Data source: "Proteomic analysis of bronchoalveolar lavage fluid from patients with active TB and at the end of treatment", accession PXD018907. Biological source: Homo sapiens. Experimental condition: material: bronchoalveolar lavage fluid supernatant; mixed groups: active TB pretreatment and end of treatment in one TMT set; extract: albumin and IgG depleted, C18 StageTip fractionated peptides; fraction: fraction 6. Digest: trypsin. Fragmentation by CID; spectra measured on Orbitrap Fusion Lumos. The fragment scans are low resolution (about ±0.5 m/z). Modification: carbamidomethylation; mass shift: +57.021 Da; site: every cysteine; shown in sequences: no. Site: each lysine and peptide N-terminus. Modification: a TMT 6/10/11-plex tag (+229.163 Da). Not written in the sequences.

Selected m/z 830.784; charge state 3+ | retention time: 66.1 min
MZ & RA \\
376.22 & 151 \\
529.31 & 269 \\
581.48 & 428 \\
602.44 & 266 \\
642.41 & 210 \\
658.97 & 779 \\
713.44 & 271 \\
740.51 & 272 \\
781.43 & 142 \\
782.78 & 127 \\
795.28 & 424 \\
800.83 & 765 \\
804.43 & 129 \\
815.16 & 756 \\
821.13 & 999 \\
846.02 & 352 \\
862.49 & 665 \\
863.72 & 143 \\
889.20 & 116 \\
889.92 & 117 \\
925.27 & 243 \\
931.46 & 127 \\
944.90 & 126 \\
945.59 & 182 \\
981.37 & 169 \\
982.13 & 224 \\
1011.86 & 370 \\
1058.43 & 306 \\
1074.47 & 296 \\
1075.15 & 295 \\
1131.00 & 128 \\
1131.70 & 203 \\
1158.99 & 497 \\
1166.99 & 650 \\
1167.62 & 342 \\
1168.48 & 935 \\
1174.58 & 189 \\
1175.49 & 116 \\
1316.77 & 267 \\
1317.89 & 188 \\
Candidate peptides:
1. IGEIASPNYPKPYPENSR (0.99)
PTMs: only the fixed ones
Formula: C107[13C]8H178N26[15N]2O33
Theoretical neutral mass: 2489.3320 Da
Explained intensity: 51%
Species: Homo sapiens
Measured neutral mass: 2489.330 Da
Explained peaks: y3 376.22; b3 529.31; y5 602.44; b4 642.41; y9^2 658.97; b5 713.44; y10^2 740.51; b11^2 815.16; y12^2 846.02; y7 862.49; y13^2 889.92; y14^2 925.27; b13^2 944.90; b8 1011.86; b15^2 1058.43; y17^2 1074.47; b17^2 1158.99; b9 1174.58; b9 isotope 1175.49; y9 1316.77; y9 isotope 1317.89